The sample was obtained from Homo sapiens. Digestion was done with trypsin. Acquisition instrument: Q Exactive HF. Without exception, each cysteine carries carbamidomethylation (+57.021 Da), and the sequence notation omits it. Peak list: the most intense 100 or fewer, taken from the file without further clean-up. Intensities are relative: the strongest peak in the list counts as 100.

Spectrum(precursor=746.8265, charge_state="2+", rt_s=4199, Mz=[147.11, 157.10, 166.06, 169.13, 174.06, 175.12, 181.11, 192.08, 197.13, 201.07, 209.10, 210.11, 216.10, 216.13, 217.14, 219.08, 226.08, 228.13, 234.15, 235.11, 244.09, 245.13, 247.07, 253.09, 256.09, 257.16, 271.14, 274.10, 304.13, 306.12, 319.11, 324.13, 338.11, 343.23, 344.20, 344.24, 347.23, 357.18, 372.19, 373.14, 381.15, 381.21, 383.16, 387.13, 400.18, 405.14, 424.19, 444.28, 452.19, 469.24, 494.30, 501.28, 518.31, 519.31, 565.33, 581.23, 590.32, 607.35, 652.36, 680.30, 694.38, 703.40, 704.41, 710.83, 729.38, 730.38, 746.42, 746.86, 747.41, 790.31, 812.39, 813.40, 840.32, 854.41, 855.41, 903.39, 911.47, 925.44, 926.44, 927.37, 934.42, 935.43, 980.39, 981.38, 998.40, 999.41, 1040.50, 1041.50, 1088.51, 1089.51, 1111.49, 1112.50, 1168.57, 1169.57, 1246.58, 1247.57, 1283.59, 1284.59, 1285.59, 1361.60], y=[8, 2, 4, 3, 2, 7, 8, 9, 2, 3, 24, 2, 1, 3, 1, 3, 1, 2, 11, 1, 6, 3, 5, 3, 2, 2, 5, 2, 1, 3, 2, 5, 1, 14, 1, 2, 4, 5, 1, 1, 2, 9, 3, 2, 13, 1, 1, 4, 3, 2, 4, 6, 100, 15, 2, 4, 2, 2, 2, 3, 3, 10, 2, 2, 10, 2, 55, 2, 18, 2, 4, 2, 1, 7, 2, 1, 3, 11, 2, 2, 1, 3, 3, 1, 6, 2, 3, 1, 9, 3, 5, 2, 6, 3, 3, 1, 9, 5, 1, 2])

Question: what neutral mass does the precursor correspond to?
1491.638 Da [(m/z − 1.00728) × 2].

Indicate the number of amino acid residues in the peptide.
13 residues.

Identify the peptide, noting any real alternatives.
MDGTYACSYTPVK [99%]

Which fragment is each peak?
147.11 y1; 343.23 y3; 444.28 y4; 607.35 y5; 694.38 y6; 854.41 y7; 925.44 y8; 1088.51 y9; 1246.58 y11; 1361.60 y12; 247.07 b2; 405.14 b4; 590.32 y5-NH3; 387.13 b4-H2O; 219.08 a2; 344.24 y3 13C; 855.41 y7 13C; 1089.51 y9 13C; 1247.57 y11 13C

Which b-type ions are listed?
b2 and b4.

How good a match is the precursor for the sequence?
The calculated value is m/z 746.8260, and the resulting error is +0.7 ppm.

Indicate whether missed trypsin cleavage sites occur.
Missed sites: 0.

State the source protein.
Filamin-B (FLNB, O75369), residues 700 to 712.